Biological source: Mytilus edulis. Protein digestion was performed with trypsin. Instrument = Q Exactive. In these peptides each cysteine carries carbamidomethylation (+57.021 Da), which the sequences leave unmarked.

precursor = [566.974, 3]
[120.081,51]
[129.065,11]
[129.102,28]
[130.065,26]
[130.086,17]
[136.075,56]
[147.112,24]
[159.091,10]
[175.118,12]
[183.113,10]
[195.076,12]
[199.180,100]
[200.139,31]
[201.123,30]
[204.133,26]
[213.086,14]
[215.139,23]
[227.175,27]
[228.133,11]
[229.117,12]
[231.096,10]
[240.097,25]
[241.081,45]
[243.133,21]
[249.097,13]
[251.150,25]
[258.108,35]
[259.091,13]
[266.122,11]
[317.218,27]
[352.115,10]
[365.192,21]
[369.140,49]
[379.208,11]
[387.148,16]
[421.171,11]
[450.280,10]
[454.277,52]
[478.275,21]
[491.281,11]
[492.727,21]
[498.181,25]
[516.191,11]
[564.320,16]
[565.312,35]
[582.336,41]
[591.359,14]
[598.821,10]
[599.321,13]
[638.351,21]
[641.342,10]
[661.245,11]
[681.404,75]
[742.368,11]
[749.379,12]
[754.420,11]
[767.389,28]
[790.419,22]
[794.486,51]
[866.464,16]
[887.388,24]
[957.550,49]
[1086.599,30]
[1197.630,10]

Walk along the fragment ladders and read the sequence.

The precursor at m/z 566.974 with charge 3+ has a neutral mass of 1697.900 Da.

y fragments, read from the C-terminus, starting with one water and one proton (19.018):
y1 147.112: +128.094 = K
y2 204.133: +57.021 = G
y3 317.218: +113.085 = L/I
y4 454.277: +137.059 = H
y5 582.336: +128.059 = Q
y6 681.404: +99.068 = V
y7 794.486: +113.082 = L/I
y8 957.550: +163.064 = Y
y9 1086.599: +129.049 = E
End of the y ladder to MH+: 612.31 = an unassigned stretch

The b ions, taken from the N-terminus, build up from a proton (1.007):
b2 227.175: +226.168 = possibly L/I + L/I
b 742.368: +515.193 = an unassigned stretch

Between the cleavages of b 227.175 and y 1086.599, by the precursor mass: 386.14 = an unassigned stretch

Sequence with mass gaps: [226.168][386.14]EYLVQHLGK. Leu and Ile weigh the same, so both are written L.

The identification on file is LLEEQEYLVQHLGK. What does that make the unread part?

LL accounts for the 226.168 gap (calc. 226.168).
EEQ accounts for the 386.14 gap (calc. 386.144).
Calculated mass 1697.899 Da; observed 1697.900 Da.

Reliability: 0.99
Peak assignments:
ion	m/z
y1	147.112
y2	204.133
y3	317.218
y4	454.277
y5	582.336
y6	681.404
y7	794.486
y8	957.550
y9	1086.599
b2	227.175
b6	742.368
y1-H2O	129.102
y1-NH3	130.086
y5-NH3	565.312
y10-NH3	1197.630
y10-H2O++	598.821
y10-NH3++	599.321
a2	199.180
internal-VQ-CO	200.139
internal-LE-CO	215.139
internal-VQ	228.133
internal-EE-CO	231.096
internal-EQ-H2O	240.097
internal-EE-H2O	241.081
internal-LE	243.133
internal-HL	251.150
internal-EQ	258.108
internal-EE	259.091
internal-QH	266.122
internal-VQH	365.192
internal-EEQ-H2O	369.140
internal-QHL	379.208
internal-EEQ	387.148
internal-QEY	421.171
internal-LVQH	478.275
internal-EEQE	516.191
imm. Y	136.075